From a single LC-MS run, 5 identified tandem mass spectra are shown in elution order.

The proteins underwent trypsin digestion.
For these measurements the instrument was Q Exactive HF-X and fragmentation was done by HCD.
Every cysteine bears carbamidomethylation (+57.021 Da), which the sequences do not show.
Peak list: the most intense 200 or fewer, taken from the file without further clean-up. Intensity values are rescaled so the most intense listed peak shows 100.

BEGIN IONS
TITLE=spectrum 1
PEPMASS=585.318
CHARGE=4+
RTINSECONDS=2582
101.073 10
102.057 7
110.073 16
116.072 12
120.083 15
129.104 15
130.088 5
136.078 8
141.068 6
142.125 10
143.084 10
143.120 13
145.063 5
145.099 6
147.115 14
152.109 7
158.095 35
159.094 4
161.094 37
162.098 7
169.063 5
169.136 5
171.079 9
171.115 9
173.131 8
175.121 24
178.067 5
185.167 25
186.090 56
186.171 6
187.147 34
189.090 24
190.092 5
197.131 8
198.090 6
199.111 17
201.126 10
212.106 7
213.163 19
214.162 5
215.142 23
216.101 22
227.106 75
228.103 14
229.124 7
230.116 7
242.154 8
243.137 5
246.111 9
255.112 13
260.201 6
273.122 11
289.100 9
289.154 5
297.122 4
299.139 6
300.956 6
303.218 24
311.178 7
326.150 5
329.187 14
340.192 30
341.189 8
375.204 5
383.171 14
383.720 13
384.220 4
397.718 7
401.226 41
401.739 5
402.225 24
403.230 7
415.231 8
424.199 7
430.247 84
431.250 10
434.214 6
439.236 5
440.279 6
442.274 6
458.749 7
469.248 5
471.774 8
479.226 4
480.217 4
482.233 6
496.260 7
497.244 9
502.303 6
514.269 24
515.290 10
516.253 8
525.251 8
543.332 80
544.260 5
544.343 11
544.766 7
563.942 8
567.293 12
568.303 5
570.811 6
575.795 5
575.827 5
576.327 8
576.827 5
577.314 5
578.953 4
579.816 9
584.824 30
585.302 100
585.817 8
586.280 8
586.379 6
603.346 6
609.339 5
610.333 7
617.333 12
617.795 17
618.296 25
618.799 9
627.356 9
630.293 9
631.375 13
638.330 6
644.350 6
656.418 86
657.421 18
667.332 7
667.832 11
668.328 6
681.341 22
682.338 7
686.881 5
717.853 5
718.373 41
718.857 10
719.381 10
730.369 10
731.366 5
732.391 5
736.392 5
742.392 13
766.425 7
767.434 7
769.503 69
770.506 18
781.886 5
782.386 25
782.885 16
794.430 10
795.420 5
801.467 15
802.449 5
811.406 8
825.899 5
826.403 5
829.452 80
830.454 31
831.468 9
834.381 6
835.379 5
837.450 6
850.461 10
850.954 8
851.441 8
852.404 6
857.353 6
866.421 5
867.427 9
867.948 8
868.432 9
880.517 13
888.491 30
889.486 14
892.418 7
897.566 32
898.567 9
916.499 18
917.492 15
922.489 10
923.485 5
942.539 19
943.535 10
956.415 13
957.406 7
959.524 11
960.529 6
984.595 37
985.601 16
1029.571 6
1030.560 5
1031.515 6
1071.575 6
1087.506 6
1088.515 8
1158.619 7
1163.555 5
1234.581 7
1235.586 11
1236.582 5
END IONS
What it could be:
- LTASHQPTETIEIDGINVDKR via the M+1 peak [high]
Mods: none | Backbone bonds with an ion: 9 of 20 | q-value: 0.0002 | Neutral mass: 2337.243 Da (M+1 peak)
Peak annotations:
y1	175.12
y2	303.22
y2²⁺	152.11
y7	801.47
y8	916.50
y8²⁺	458.75
y9	1029.57
y9²⁺	515.29
y10	1158.62
y10²⁺	579.82
y12²⁺	686.88
y15²⁺	850.46
b2	215.14
b6	638.33
y1-NH3	158.10
y3-NH3	401.23
y10-H2O²⁺	570.81
y11-H2O²⁺	627.36
y13-H2O²⁺	742.39
b2-H2O	197.13
b7-NH3	718.37
b10-NH3²⁺	525.25
a2	187.15
Q immonium	101.07
E immonium	102.06
H immonium	110.07
y3-NH3 isotope	402.23
y3-NH3 2nd isotope	403.23
b7-NH3 isotope	719.38

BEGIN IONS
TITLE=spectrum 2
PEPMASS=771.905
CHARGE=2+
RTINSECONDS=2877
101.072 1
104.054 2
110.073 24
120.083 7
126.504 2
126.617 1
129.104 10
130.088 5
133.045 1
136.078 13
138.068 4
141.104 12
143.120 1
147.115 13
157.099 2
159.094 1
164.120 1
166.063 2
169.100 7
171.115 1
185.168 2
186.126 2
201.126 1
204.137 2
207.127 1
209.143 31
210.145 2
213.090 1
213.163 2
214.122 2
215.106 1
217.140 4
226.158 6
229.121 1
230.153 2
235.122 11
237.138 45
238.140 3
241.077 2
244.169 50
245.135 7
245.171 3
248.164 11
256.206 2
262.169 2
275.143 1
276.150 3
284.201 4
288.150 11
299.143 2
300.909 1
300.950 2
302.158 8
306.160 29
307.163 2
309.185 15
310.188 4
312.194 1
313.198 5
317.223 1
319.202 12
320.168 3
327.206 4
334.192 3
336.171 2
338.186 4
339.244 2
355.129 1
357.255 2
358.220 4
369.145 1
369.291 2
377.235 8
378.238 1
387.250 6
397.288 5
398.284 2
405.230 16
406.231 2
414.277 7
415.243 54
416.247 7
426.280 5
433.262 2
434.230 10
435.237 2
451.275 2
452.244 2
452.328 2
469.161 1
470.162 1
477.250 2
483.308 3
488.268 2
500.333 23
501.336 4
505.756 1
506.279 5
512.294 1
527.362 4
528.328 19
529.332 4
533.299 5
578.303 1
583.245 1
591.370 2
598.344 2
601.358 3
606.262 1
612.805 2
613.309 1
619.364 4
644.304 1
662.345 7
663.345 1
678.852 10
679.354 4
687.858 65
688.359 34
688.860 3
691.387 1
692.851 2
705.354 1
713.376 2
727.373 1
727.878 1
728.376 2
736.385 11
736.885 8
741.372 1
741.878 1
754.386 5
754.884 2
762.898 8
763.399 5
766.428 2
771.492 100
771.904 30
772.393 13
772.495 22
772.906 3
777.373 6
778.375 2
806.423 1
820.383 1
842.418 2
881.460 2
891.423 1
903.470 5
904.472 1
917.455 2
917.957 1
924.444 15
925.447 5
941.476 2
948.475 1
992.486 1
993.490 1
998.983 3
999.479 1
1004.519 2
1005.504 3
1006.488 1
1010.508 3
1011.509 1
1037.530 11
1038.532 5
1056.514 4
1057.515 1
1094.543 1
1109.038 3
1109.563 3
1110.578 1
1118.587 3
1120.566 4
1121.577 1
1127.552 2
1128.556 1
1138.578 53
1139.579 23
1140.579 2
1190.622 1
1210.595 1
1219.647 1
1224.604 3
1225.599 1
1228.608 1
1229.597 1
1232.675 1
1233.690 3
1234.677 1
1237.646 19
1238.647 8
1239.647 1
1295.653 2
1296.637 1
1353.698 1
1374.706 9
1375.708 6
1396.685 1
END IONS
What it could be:
- APHVTLFDEVDATK [very high]
Mods: none | Backbone bonds with an ion: 13 of 13 | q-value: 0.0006 | Neutral mass: 1541.795 Da | Termini: one end was not made by the enzyme
Peak annotations:
y1	147.12
y2	248.16
y3	319.20
y4	434.23
y5	533.30
y6	662.35
y7	777.37
y8	924.44
y9	1037.53
y10	1138.58
y11	1237.65
y12	1374.71
y12²⁺	687.86
y13²⁺	736.39
b2	169.10
b3	306.16
b4	405.23
b5	506.28
b6	619.36
b7	766.43
b8	881.46
b9	1010.51
b9²⁺	505.76
b11	1224.60
b11²⁺	612.81
b12	1295.65
b13	1396.69
y1-H2O	129.10
y1-NH3	130.09
y2-H2O	230.15
y10-H2O	1120.57
y11-H2O	1219.65
y12-H2O²⁺	678.85
y13-H2O²⁺	727.37
b3-H2O	288.15
b5-H2O	488.27
b6-H2O	601.36
a2	141.10
a4	377.24
a6	591.37
precursor-H2O²⁺	762.90
precursor²⁺	771.90
internal-VT	201.13
internal-PH-CO	207.13
internal-HV-CO	209.14
internal-VD	215.11
internal-EV	229.12
internal-PH	235.12
internal-HV	237.14
internal-PHV	334.19
internal-HVT	338.19
internal-HVTL	451.28
H immonium	110.07
F immonium	120.08
internal-HV-CO isotope	210.15
internal-HV isotope	238.14
b3 isotope	307.16
a4 isotope	378.24
b4 isotope	406.23
y4 isotope	435.24
b11²⁺ isotope	613.31
y6 isotope	663.35
y12-H2O²⁺ isotope	679.35
y12²⁺ isotope	688.36
y12²⁺ 2nd isotope	688.86
y13-H2O²⁺ isotope	727.88
y13-H2O²⁺ 2nd isotope	728.38
y13²⁺ isotope	736.89
precursor-H2O²⁺ isotope	763.40
y7 isotope	778.38
y8 isotope	925.45
b9 isotope	1011.51
y9 isotope	1038.53
y10-H2O isotope	1121.58
y10 isotope	1139.58
y10 2nd isotope	1140.58
b11 isotope	1225.60
y11 isotope	1238.65
y11 2nd isotope	1239.65
y12 isotope	1375.71

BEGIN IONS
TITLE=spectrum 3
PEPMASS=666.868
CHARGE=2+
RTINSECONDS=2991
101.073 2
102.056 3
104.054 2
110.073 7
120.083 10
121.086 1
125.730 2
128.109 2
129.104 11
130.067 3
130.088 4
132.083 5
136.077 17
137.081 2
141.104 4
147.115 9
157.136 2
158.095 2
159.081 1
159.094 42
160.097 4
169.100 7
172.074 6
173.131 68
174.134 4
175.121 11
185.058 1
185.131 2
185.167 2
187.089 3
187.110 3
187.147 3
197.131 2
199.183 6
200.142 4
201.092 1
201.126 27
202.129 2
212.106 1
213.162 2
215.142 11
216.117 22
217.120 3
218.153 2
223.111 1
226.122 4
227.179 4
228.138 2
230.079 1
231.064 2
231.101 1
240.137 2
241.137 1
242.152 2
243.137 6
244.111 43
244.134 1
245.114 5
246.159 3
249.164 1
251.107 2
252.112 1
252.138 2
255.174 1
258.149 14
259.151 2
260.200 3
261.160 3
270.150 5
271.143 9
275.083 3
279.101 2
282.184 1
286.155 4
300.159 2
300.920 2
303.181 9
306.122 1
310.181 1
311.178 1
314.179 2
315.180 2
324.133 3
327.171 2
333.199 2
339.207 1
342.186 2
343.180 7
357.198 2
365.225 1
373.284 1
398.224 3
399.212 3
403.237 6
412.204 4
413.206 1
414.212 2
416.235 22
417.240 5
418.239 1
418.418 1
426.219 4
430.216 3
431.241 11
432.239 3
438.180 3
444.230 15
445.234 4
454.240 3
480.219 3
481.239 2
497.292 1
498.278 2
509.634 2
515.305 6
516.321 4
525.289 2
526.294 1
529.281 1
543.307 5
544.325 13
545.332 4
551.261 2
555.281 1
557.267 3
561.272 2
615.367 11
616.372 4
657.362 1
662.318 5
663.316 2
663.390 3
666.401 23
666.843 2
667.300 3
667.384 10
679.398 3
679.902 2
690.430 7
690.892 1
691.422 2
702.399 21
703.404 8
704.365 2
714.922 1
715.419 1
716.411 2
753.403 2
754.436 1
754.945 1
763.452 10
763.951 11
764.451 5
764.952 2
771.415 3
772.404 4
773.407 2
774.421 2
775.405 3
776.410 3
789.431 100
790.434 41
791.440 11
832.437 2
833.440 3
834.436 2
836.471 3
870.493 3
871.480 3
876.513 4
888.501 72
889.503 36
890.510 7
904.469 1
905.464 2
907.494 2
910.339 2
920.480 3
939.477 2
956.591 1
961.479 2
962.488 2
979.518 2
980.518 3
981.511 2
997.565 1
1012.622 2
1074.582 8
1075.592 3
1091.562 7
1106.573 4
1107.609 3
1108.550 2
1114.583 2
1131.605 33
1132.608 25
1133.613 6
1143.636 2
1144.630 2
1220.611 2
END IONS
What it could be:
- SIGWVSSALQQR via the M+1 peak [very high]
Mods: none | Backbone bonds with an ion: 10 of 11 | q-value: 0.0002 | Neutral mass: 1331.721 Da (M+1 peak)
Peak annotations:
y1	175.12
y2	303.18
y3	431.24
y4	544.33
y5	615.37
y6	702.40
y7	789.43
y8	888.50
y9	1074.58
y10	1131.61
b2	201.13
b3	258.15
b4	444.23
y1-NH3	158.10
y2-NH3	286.16
y3-NH3	414.21
y7-H2O	771.42
y7-NH3	772.40
y8-H2O	870.49
y8-NH3	871.48
y9-NH3²⁺	529.28
y10-NH3	1114.58
b3-H2O	240.14
b4-H2O	426.22
b5-H2O	525.29
a2	173.13
a4	416.24
precursor-H2O²⁺	657.36
internal-AL-CO	157.14
internal-VS-H2O	169.10
internal-AL	185.13
internal-VS	187.11
internal-GW-CO	216.12
internal-LQ	242.15
internal-GW	244.11
internal-GWV	343.18
internal-IGW	357.20
internal-GWVS	430.22
Q immonium	101.07
W immonium	159.09
W immonium isotope	160.10
a2 isotope	174.13
b2 isotope	202.13
internal-GW-CO isotope	217.12
internal-GW isotope	245.11
b3 isotope	259.15
a4 isotope	417.24
a4 2nd isotope	418.24
b4 isotope	445.23
b5-H2O isotope	526.29
y4 isotope	545.33
y5 isotope	616.37
y6 isotope	703.40
y7-NH3 isotope	773.41
y7 isotope	790.43
y7 2nd isotope	791.44
y8 isotope	889.50
y8 2nd isotope	890.51
y9 isotope	1075.59
y10 isotope	1132.61
y10 2nd isotope	1133.61

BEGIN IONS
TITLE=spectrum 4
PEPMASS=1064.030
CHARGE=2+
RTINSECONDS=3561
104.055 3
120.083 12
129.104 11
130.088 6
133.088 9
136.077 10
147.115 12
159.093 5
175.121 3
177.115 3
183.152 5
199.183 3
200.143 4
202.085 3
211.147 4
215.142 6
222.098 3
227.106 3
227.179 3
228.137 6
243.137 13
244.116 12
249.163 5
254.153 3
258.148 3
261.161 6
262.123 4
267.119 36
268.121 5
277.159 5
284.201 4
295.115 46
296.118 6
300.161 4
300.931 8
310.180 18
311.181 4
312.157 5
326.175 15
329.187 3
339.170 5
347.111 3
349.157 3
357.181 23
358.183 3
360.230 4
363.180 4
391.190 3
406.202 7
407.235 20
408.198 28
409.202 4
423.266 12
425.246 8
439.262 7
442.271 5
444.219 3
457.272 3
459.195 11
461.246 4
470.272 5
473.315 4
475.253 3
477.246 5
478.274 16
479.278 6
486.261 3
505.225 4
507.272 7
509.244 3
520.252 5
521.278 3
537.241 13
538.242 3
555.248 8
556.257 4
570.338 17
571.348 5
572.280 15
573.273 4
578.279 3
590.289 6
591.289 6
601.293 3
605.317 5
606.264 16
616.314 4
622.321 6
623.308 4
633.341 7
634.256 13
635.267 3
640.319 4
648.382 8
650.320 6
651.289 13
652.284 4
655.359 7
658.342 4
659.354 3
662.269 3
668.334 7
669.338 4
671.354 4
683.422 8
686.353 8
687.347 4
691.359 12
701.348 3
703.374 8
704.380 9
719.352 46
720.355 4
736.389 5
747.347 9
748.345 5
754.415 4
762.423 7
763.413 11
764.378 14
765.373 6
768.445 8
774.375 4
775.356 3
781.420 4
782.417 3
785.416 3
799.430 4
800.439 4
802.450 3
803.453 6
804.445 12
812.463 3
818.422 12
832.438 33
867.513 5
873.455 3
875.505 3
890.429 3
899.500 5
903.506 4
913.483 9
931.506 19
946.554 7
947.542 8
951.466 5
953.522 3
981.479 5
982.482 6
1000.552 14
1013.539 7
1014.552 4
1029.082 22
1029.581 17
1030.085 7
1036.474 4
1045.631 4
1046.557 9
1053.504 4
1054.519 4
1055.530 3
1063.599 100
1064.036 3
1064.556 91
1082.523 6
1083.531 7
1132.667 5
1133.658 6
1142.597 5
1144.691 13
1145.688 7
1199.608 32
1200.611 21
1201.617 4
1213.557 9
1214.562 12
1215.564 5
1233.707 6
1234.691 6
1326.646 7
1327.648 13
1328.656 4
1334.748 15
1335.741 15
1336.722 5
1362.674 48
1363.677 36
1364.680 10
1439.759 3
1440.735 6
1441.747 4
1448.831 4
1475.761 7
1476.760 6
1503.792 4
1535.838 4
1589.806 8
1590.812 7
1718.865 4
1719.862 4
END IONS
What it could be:
- MYLENIYGENSELFLYK via the M+1 peak [very high]
Mods: none | Backbone bonds with an ion: 15 of 16 | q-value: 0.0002 | Neutral mass: 2126.045 Da (M+1 peak)
Peak annotations:
y1	147.12
y2	310.18
y3	423.27
y4	570.34
y5	683.42
y6	812.46
y7	899.50
y8	1013.54
y8²⁺	507.27
y9	1142.60
y10	1199.61
y11	1362.67
y12	1475.76
y13	1589.81
b2	295.12
b3	408.20
b4	537.24
b5	651.29
b6	764.38
y1-H2O	129.10
y1-NH3	130.09
b5-NH3	634.26
b6-NH3	747.35
a2	267.12
precursor-H2O²⁺	1054.52
internal-LEN-H2O	339.17
internal-LEN	357.18
internal-YLE	406.20
M immonium	104.06
F immonium	120.08
Y immonium	136.08
a2 isotope	268.12
b2 isotope	296.12
y2 isotope	311.18
internal-LEN isotope	358.18
b3 isotope	409.20
b4 isotope	538.24
b6-NH3 isotope	748.35
y10 isotope	1200.61
y10 2nd isotope	1201.62
y11 isotope	1363.68
y11 2nd isotope	1364.68
y12 isotope	1476.76
y13 isotope	1590.81

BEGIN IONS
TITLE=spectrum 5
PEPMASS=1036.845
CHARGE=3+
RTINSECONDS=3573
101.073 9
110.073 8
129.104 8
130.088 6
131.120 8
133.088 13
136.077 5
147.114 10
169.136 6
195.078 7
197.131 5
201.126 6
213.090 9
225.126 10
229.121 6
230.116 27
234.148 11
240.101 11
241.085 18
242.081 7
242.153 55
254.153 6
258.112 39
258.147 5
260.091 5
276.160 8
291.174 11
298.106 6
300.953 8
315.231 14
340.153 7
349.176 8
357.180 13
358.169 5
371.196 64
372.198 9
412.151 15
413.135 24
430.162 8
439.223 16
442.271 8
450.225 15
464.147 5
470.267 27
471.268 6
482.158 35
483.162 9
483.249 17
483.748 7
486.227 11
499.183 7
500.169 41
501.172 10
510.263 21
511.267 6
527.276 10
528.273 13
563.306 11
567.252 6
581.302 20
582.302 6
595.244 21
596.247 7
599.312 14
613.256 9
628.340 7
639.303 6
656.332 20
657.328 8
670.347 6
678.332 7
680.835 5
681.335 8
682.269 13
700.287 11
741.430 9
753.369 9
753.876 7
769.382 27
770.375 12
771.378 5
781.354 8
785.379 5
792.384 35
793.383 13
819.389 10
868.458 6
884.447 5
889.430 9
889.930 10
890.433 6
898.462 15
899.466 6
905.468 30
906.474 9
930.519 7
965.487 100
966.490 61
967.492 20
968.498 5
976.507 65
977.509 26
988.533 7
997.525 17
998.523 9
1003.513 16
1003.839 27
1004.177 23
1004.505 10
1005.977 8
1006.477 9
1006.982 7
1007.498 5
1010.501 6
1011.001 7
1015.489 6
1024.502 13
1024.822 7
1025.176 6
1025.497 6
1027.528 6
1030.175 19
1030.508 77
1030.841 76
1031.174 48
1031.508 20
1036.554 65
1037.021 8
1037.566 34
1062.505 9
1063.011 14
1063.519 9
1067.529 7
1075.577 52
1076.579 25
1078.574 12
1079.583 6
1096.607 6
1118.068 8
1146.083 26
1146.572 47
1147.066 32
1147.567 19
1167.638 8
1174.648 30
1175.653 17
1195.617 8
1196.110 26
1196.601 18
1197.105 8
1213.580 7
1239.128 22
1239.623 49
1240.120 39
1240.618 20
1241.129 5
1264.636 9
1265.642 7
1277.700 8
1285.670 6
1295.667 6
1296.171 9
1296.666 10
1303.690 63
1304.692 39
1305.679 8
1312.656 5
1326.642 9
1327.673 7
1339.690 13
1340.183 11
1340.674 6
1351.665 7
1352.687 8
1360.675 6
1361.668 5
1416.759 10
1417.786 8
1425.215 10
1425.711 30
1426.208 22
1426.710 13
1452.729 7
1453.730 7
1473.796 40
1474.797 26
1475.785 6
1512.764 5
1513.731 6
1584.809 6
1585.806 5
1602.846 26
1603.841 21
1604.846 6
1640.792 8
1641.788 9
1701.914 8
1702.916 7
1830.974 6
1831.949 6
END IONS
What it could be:
- QEGDSLSVGTLIEHGMTSGEIPVGMAAYEK via the M+2 peak [very high]
Mods: none | Backbone bonds with an ion: 20 of 29 | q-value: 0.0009 | Neutral mass: 3107.513 Da (M+2 peak)
Peak annotations:
y1	147.11
y2	276.16
y3	439.22
y4	510.26
y5	581.30
y9	965.49
y9²⁺	483.25
y10	1078.57
y12	1264.64
y13	1351.67
y14	1452.73
y15²⁺	792.38
y16	1640.79
y17²⁺	889.43
y19²⁺	1010.50
y22²⁺	1146.08
y23²⁺	1195.62
y24²⁺	1239.13
y25²⁺	1295.67
y28²⁺	1425.22
b2	258.11
b4	430.16
y1-H2O	129.10
y1-NH3	130.09
y2-H2O	258.15
b2-H2O	240.10
b2-NH3	241.09
b3-NH3	298.11
b4-H2O	412.15
b4-NH3	413.14
b5-H2O	499.18
b5-NH3	500.17
b6-NH3	613.26
b7-NH3	700.29
b13-NH3	1312.66
b15-H2O²⁺	753.37
b16-NH3²⁺	819.39
b20-H2O²⁺	1005.98
b21-H2O²⁺	1062.51
b21-NH3²⁺	1063.01
a1	101.07
a2	230.12
precursor-H2O³⁺	1030.18
precursor-NH3³⁺	1030.51
internal-GDS-H2O	242.08
internal-PVG	254.15
internal-GDS	260.09
internal-PVGMAA	527.28
H immonium	110.07
Y immonium	136.08
y9²⁺ isotope	483.75
b5-NH3 isotope	501.17
y4 isotope	511.27
y5 isotope	582.30
b15-H2O²⁺ isotope	753.88
y17²⁺ isotope	889.93
y17²⁺ 2nd isotope	890.43
y9 isotope	966.49
y9 2nd isotope	967.49
y9 3rd isotope	968.50
b20-H2O²⁺ isotope	1006.48
b20-H2O²⁺ 2nd isotope	1006.98
y19²⁺ isotope	1011.00
precursor-NH3³⁺ isotope	1030.84
precursor-NH3³⁺ 2nd isotope	1031.17
precursor-NH3³⁺ 3rd isotope	1031.51
b21-NH3²⁺ isotope	1063.52
y10 isotope	1079.58
y23²⁺ isotope	1196.11
y23²⁺ 2nd isotope	1196.60
y23²⁺ 3rd isotope	1197.11
y24²⁺ isotope	1239.62
y24²⁺ 2nd isotope	1240.12
y24²⁺ 3rd isotope	1240.62
y12 isotope	1265.64
y25²⁺ isotope	1296.17
y25²⁺ 2nd isotope	1296.67
y28²⁺ isotope	1425.71
y28²⁺ 2nd isotope	1426.21
y28²⁺ 3rd isotope	1426.71
y14 isotope	1453.73
y16 isotope	1641.79